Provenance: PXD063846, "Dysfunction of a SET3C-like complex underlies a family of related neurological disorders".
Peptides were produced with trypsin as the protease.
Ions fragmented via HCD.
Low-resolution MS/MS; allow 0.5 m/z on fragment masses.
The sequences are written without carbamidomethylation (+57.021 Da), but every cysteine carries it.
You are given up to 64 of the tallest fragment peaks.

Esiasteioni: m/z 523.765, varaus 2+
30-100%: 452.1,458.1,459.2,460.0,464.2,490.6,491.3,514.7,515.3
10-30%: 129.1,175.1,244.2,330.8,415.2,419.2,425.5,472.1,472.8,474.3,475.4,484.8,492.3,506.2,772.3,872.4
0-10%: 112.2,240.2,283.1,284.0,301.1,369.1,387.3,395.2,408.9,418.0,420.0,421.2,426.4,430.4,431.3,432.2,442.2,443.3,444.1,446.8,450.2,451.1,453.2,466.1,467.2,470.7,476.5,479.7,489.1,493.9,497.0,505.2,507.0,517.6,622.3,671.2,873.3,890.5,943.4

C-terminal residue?
R, that is, arginine.

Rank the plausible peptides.
1) EKEAERER | 99%

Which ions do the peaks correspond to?
175.1 y1; 240.2 b2-H2O; 330.8 y5²⁺; 369.1 b3-H2O; 387.3 b3; 395.2 y6²⁺; 442.2 y3-H2O; 458.1 b4; 514.7 precursor-H2O²⁺; 772.3 y6-NH3; 872.4 b7; 873.3 b7 13C

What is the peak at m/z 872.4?
What appears at m/z 872.4 is b7, namely the first 7 residues (EKEAERE), charge 1+.

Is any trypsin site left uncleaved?
No cut occurred after K2 and R6, so the count is 2.

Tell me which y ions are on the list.
y1, y5 and y6.

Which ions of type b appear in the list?
b3, b4 and b7.